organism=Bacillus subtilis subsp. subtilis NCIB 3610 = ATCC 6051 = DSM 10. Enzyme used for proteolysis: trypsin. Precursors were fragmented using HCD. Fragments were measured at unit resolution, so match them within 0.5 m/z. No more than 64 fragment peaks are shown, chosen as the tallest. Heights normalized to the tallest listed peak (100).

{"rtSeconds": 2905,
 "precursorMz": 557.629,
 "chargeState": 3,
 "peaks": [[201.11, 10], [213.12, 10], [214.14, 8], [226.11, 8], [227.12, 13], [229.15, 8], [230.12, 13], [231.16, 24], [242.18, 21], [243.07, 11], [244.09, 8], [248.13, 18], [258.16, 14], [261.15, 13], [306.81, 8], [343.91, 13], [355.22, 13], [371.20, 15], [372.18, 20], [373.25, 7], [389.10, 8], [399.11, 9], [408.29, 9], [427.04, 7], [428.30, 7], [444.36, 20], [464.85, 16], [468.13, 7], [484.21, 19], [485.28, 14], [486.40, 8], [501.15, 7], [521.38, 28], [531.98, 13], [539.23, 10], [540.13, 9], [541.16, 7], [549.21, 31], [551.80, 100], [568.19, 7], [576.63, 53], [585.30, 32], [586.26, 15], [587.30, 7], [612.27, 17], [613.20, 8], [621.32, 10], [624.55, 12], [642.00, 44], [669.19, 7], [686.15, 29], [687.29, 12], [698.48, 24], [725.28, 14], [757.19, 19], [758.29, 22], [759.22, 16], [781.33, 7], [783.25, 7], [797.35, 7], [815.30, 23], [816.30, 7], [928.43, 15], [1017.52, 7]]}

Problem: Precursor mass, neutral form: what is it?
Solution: It is 1669.865 Da, since (m/z − 1.00728) × 3 gives that value.

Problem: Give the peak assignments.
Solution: [(261.15, "y2 +NK"), (549.21, "y4 +C[+57.0215]Q"), (686.15, "y5 +H"), (343.91, "y5^2"), (815.30, "y6 +E"), (408.29, "y6^2"), (928.43, "y7 +I"), (464.85, "y7^2"), (521.38, "y8^2 +L"), (585.30, "y9^2 +Q"), (698.48, "y11^2 +LL"), (669.19, "y5-NH3"), (797.35, "y6-H2O"), (258.16, "b2-H2O"), (612.27, "b5-H2O"), (248.13, "a2"), (371.20, "b3-H2O or y3-H2O"), (484.21, "b4-H2O or b8-H2O^2"), (642.00, "y10^2 or b10^2"), (551.80, "precursor-H2O^3"), (613.20, "b5-H2O 13C"), (687.29, "y5 13C"), (816.30, "y6 13C")]

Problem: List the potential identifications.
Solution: QFLLQLIEHC[+57.0215]QNK
Confidence: 0.99

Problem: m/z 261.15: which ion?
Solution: The identity of the m/z 261.15 peak is y2: the last 2 residues (NK), charge 1+.